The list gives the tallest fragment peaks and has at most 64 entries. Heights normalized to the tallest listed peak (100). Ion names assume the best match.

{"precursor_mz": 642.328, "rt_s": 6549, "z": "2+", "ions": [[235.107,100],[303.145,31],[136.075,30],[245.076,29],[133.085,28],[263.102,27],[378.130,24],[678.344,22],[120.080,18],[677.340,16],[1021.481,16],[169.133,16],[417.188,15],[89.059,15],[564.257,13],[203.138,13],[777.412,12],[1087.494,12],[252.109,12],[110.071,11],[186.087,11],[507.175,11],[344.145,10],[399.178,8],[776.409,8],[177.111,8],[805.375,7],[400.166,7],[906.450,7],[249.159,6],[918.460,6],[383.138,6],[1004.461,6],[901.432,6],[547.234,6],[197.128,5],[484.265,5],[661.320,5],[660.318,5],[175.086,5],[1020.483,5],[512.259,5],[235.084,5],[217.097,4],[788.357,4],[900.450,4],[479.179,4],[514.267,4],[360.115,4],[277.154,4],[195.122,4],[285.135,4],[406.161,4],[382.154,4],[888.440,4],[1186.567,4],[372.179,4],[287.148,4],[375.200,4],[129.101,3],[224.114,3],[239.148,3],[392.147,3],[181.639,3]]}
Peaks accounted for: 203.14 [y2]; 186.09 [b2]; 805.38 [b7]; 918.46 [b8]; 788.36 [b7-NH3]; 900.45 [b8-H2O]; 901.43 [b8-NH3]; 120.08 [imm. F]; 136.08 [imm. Y]
Likeliest peptide: ANLTFEELYIA, 0.75
Neutral mass: 1282.641 Da

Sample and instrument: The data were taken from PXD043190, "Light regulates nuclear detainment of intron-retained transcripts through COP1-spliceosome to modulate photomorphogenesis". The sample was taken from Arabidopsis thaliana. Protease used: trypsin. Which instrument and fragmentation? Orbitrap Fusion and HCD.